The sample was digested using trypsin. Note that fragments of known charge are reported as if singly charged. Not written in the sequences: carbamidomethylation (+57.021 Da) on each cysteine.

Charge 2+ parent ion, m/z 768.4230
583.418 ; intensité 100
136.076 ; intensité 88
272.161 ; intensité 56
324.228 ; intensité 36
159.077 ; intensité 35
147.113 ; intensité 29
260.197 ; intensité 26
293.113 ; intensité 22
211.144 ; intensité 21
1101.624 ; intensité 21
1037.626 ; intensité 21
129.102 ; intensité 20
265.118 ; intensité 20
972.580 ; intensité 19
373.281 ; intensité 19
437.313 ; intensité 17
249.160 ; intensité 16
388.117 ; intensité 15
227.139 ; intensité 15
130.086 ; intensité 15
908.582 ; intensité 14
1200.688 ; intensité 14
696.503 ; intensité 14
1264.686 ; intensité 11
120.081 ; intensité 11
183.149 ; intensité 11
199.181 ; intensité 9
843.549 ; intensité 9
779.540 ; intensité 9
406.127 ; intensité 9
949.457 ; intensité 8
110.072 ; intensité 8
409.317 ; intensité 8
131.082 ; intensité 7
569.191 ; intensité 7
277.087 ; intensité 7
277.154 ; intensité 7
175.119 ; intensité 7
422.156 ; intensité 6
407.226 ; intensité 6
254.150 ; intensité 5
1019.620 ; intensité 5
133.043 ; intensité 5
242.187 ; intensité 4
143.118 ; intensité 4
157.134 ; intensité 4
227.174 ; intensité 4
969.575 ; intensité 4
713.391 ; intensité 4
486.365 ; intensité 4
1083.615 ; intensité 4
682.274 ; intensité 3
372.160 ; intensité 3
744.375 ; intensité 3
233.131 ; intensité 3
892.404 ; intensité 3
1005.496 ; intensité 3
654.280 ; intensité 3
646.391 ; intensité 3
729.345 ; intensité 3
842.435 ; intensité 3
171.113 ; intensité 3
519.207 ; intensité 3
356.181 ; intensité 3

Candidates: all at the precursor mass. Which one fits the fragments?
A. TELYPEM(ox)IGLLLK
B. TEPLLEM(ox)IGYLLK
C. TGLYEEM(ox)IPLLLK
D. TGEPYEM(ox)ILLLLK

Answer: C
Looking at matched b and y ions, we get 4 for A, 3 for B, 11 for C and 5 for D.

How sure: 0.99
Ion assignments:
147.113  y1
260.197  y2
373.281  y3
486.365  y4
583.418  y5
696.503  y6
972.580  y8
1101.624  y9
1264.686  y10
159.077  b2
272.161  b3
129.102  y1-H2O
130.086  y1-NH3
242.187  y2-H2O
779.540  y7-CH4SO
908.582  y8-CH4SO
1037.626  y9-CH4SO
1083.615  y9-H2O
1200.688  y10-CH4SO
254.150  b3-H2O
131.082  a2
143.118  internal GL-CO
171.113  internal GL
183.149  internal IP-CO
199.181  internal LL-CO
211.144  internal IP
227.174  internal LL
249.160  internal LY-CO
265.118  internal YE-CO
277.087  internal EM(ox)
277.154  internal LY
293.113  internal YE
324.228  internal IPL
388.117  internal EEM(ox)-H2O
406.127  internal EEM(ox)
422.156  internal YEE
437.313  internal IPLL
569.191  internal YEEM(ox)
136.076  immonium Y